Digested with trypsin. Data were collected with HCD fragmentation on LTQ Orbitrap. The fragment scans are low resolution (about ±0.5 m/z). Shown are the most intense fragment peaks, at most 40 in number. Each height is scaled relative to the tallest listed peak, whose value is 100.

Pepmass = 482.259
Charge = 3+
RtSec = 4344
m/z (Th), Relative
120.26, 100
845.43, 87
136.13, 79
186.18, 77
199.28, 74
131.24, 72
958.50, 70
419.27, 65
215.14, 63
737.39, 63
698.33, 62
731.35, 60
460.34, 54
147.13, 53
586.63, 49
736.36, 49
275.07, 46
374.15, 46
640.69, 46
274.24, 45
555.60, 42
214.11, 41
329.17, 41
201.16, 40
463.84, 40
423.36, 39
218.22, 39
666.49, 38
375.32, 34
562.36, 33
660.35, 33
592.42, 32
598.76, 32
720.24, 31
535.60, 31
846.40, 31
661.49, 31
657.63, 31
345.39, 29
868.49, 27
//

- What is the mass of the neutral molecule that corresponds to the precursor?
  1443.755 Da, i.e. (m/z − 1.00728) × 3.

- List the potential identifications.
  LC[Carbamidomethyl]NVLFTHELAK 0.99

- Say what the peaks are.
  imm F at 120.26; y1 at 147.13; y2 at 218.22; b2 at 274.24; b6²⁺ at 374.15; y7²⁺ at 423.36; y4 at 460.34; y10²⁺ at 586.63; y11²⁺ at 666.49; y6 at 698.33; y7 at 845.43; y7+i at 846.40; y8 at 958.50

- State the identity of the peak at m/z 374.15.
  The annotation at m/z 374.15 is b6²⁺, which stands for the first 6 residues (LCNVLF), charge 2+.